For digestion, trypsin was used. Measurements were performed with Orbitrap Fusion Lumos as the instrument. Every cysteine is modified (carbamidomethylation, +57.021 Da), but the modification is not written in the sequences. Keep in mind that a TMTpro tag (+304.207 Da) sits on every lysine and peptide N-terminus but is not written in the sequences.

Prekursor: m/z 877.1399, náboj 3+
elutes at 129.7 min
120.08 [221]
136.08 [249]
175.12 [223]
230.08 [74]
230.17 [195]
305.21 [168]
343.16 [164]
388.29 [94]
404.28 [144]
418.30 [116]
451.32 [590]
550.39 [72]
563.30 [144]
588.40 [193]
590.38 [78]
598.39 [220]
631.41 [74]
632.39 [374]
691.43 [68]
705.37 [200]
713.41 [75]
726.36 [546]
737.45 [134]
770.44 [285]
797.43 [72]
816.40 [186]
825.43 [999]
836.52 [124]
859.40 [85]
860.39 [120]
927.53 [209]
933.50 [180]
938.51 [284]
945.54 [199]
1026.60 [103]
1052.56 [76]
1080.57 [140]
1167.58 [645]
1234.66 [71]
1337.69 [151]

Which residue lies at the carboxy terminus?
Lysine, symbol K.

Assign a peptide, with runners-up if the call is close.
1) EEYVLNDIGVIFYGDFK	99%

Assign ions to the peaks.
- y1, 451.32
- y2, 598.39
- y3, 713.41
- y4, 770.44
- y5, 933.50
- y6, 1080.57
- b2, 563.30
- b3, 726.36
- b4, 825.43
- b5, 938.51
- b6, 1052.56
- b7, 1167.58
- b9, 1337.69
- a4, 797.43
- ND internal, 230.08
- LND internal, 343.16
- imm. F, 120.08
- imm. Y, 136.08
- tag ion, 305.21